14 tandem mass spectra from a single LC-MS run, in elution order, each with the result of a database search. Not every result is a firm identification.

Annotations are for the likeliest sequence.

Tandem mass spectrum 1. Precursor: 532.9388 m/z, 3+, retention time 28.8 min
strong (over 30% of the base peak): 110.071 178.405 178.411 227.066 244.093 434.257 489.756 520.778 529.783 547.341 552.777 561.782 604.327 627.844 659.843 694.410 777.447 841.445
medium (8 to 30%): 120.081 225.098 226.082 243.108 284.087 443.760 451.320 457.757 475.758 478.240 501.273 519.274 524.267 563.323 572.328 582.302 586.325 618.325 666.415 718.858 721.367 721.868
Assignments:
110.071 immonium H
120.081 immonium F
225.098 int. HS
243.108 y2-H2O
244.093 y2-NH3
434.257 b1
489.756 b5++
524.267 b6-H2O++
547.341 b2
552.777 b7-H2O++
561.782 b7++
618.325 b8++
659.843 b9-H2O++
666.415 a3
694.410 b3
777.447 b4-CH4SO
841.445 b4
Top hit: (+304.21)-EIFM(+15.99)HSGLTQN (prob. 0.99)
Error: +0.5 ppm
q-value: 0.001

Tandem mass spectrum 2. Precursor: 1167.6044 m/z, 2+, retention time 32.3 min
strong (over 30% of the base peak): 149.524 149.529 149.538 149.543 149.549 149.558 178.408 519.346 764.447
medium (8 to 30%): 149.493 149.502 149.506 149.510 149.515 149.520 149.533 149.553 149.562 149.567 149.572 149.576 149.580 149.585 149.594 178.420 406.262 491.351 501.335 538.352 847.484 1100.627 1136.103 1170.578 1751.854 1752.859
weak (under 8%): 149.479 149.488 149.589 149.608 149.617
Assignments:
406.262 b1
491.351 a2
501.335 b2-H2O
519.346 b2
538.352 y2
764.447 y4
847.484 y5-CH4SO
1100.627 b8
1170.578 y7-CH4SO
1751.854 y13-CH4SO
1752.859 y13-CH4SO M+1
Top hit: (+304.21)-TIPANEAVC(+57.02)YM(+15.99)PESK(+304.21) (prob. 0.75); none of these (prob. 0.25)

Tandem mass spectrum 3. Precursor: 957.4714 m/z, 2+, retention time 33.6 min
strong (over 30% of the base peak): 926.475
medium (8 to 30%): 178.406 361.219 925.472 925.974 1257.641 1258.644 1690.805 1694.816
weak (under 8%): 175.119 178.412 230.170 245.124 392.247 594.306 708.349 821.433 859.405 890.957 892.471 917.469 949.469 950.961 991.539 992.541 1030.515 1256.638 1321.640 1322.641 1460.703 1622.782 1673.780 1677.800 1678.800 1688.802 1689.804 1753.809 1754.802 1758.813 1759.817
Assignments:
175.119 y1
245.124 y2-NH3
361.219 y3
392.247 b1
594.306 b3
708.349 b5
821.433 b6
859.405 y7-CH4SO
892.471 b7
925.472 p-CH4SO++
925.974 p-CH4SO++ M+1
991.539 b8
992.541 b8 M+1
1256.638 y12-CH4SO
Top hit: (+304.21)-SSDGGIAVWNM(+15.99)DVSR (prob. 0.80); (+304.21)-SSDGGIAVW(+15.99)NMDVSR (prob. 0.10)
Localization is not certain.

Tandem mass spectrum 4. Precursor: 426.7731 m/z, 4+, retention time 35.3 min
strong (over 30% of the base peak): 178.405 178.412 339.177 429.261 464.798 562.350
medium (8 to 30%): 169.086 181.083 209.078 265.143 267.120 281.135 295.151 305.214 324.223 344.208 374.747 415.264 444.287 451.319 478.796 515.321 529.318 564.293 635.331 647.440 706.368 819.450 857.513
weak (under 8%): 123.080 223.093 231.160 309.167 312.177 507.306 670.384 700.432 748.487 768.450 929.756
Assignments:
231.160 b1++
305.214 cleaved tag
324.223 y3++
344.208 b3++
374.747 y4++
429.261 b5++
451.319 y1
478.796 b6++
529.318 b7++
647.440 y3
670.384 b3-NH3
748.487 y4
857.513 b5
Top hit: (+304.21)-RPELGVTLT(-18.01)K(+304.21) (prob. 0.90)
Error: +2.5 ppm
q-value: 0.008

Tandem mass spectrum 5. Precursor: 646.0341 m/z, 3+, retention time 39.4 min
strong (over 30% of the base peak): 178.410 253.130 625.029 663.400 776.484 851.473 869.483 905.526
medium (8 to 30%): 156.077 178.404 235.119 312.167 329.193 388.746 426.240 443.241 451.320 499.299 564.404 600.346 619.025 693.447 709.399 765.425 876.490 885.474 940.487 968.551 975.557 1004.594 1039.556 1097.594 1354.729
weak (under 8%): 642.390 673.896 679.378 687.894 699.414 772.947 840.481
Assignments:
443.241 b5++
451.320 y1
564.404 y2
642.390 b3
693.447 y3
776.484 y4-CH4SO
840.481 y4
885.474 b5
Top hit: (+304.21)-HTVQDPLM(+15.99)ELK(+304.21) with an M+1 precursor (prob. 0.85); none of these (prob. 0.15)
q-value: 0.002

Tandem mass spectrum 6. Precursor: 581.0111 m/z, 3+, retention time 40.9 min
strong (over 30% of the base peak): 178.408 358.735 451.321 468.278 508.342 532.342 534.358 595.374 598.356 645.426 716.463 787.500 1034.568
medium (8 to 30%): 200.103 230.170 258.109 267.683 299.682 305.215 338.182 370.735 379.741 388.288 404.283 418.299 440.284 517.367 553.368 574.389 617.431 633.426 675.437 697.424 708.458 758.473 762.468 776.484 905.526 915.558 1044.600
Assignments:
267.683 y2-CH4SO++
299.682 y2++
305.215 cleaved tag
418.299 b1
451.321 y1
532.342 b3
534.358 y2-CH4SO
598.356 y2
617.431 a4
633.426 y3-CH4SO
645.426 b4
697.424 y3
716.463 b5
762.468 y4-CH4SO
787.500 b6
915.558 b7
1044.600 b8
Top hit: (+304.21)-IGGLAAQEVM(+15.99)K(+304.21) (prob. 0.99)
Error: +0.8 ppm
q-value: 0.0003

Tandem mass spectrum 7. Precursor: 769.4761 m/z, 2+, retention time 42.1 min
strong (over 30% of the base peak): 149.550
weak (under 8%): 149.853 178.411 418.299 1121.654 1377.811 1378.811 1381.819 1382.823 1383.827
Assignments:
418.299 b1
Top hit: (+304.21)-IIGEQELK(+304.21) (prob. 0.35); none of these (prob. 0.65)

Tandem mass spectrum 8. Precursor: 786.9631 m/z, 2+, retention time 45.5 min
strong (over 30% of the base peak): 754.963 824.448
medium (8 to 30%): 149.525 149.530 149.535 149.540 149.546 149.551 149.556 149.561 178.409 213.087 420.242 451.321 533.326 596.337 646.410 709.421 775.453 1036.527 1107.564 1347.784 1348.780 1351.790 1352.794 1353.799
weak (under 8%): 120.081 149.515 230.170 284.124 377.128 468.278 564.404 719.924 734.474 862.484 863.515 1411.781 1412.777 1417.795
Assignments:
420.242 b1
451.321 y1
533.326 b2
564.404 y2
646.410 b3
734.474 y4-CH4SO
754.963 p-CH4SO++
775.453 b4
862.484 b5
863.515 y5-CH4SO
Top hit: (+304.21)-DLIESM(+15.99)LK(+304.21) (prob. 0.90)
Error: +1.7 ppm
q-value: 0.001

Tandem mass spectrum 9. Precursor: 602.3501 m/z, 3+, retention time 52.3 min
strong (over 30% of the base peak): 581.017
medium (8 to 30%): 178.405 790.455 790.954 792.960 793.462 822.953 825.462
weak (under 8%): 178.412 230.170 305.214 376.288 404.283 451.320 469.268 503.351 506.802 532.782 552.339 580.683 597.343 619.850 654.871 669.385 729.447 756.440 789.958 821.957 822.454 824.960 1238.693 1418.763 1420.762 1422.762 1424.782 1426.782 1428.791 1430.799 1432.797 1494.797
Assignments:
305.214 cleaved tag
376.288 a1
404.283 b1
451.320 y1
503.351 b2
581.017 p-CH4SO+++
729.447 b4
1238.693 y8-CH4SO
Top hit: (+304.21)-VVPEM(+15.99)TEILK(+304.21) with a sodium ion in place of a proton (+21.982 Da) (unlocalised) (prob. 0.40); none of these (prob. 0.60)

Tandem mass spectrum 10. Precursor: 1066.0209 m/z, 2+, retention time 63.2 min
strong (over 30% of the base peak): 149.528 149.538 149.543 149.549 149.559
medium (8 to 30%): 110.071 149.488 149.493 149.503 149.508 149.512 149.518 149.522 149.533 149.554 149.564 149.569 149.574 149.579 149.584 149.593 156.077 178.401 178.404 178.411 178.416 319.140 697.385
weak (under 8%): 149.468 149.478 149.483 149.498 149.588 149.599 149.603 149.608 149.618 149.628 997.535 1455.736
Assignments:
110.071 immonium H
156.077 y1
319.140 y2
697.385 b3
Top hit: (+304.21)-TYQGLESLEEVC(+57.02)VYH (prob. 0.50); none of these (prob. 0.50)

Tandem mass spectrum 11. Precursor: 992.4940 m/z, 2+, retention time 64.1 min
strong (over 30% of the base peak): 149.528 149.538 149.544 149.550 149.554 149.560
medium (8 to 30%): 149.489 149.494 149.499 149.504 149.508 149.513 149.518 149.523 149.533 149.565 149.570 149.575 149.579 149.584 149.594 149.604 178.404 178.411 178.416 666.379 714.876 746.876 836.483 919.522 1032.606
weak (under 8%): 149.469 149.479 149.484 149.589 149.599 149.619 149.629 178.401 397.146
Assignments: nothing assigned
Top hit: unidentified

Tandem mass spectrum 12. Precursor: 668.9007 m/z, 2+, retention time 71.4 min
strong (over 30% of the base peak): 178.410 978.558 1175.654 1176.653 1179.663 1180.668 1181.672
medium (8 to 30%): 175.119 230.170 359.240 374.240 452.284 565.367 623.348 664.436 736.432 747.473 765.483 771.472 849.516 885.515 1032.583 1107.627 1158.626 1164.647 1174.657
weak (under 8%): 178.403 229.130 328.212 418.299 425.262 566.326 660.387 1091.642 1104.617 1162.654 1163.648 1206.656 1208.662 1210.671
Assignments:
175.119 y1
229.130 y2-NH3
359.240 y3
452.284 b1
566.326 b2
623.348 b3
660.387 p-NH3++
736.432 b4
771.472 y7
849.516 b5
885.515 y8
978.558 b6
1091.642 b7
Top hit: (+304.21)-FNGLLEIAR (prob. 0.99)
Error: +2.5 ppm
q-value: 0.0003

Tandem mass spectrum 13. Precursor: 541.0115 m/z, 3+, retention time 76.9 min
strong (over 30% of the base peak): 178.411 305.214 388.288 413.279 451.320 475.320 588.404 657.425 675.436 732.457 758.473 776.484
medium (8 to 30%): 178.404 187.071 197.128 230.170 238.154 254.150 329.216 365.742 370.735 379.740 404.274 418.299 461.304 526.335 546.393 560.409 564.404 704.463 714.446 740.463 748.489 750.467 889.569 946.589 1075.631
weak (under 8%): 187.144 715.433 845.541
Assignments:
305.214 cleaved tag
329.216 y3-H2O++
418.299 b1
451.320 y1
475.320 b2
546.393 y2-H2O
560.409 a3
564.404 y2
588.404 b3
657.425 b4-H2O
675.436 b4
714.446 y4-H2O
715.433 y4-NH3
732.457 y4
748.489 a5
758.473 b5-H2O
776.484 b5
845.541 y5
889.569 b6
946.589 b7
Top hit: (+304.21)-LGLSTLGE(-18.01)LK(+304.21) (prob. 0.55); (+304.21)-LGLST(-18.01)LGELK(+304.21) (prob. 0.10); (+304.21)-LGLS(-18.01)TLGELK(+304.21) (prob. 0.05); none of these (prob. 0.30)
Localization is not certain.

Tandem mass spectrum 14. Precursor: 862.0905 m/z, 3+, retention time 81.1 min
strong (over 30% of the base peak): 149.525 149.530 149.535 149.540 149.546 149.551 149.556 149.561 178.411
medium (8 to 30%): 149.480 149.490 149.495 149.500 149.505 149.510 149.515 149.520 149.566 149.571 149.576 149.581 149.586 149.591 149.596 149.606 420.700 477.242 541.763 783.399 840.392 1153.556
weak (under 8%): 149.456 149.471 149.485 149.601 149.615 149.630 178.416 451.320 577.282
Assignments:
451.320 y1
783.399 y4
840.392 b4
1153.556 b7
Top hit: (+304.21)-C(+57.02)M(+15.99)EVLEALYDGSLGDC(+57.02)K(+304.21) (prob. 0.80); none of these (prob. 0.20)

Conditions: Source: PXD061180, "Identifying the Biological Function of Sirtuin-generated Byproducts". Source species: Homo sapiens. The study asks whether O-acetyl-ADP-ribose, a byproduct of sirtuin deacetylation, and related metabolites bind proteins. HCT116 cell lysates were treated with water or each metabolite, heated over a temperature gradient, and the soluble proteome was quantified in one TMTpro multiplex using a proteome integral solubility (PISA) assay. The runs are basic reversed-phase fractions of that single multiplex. Sample conditions: strain: HCT116; material: cell lysate; extract: soluble fraction after 48-58 °C heat gradient; multiplexed treatments: water control, O-acetyl-ADP-ribose, ADP-ribose, nicotinamide, NAD, AMP (1 mM each). Proteolysis was carried out with trypsin. Instrument: Orbitrap Fusion Lumos; fragmentation: HCD.